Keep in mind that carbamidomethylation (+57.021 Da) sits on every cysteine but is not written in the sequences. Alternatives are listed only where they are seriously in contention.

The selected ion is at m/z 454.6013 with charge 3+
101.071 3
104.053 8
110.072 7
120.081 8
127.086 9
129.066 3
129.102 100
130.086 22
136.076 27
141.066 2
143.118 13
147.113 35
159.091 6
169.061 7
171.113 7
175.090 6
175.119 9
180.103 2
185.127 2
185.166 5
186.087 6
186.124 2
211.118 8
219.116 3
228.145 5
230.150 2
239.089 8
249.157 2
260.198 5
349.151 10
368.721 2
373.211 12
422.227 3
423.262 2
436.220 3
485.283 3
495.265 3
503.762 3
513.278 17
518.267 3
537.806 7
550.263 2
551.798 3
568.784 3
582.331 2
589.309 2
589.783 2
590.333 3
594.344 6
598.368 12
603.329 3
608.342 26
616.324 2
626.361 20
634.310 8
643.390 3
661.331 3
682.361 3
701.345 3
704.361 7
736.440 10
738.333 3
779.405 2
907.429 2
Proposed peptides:
#1 ARPSTLKGQYLK	high, 99%
Formula: C61H104N18O17 | Monoisotopic mass: 1360.7827 Da | Intensity explained: 60% | Bond coverage: 7 of 11 | Residues whose order the peaks leave open: A1-R2, P3-T5, G8-Q9
Marked peaks:
101.07 Imm-Q
129.10 y1-H2O
130.09 y1-NH3
136.08 Imm-Y
147.11 y1
211.12 b2-NH3
228.15 b2
260.20 y2
349.15 int. GQY
368.72 y6²⁺
423.26 y3
485.28 a5
495.27 b5-H2O
513.28 b5
551.80 b10²⁺
598.37 a6
608.34 y5
626.36 b6
736.44 y6

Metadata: Cleavage enzyme: trypsin.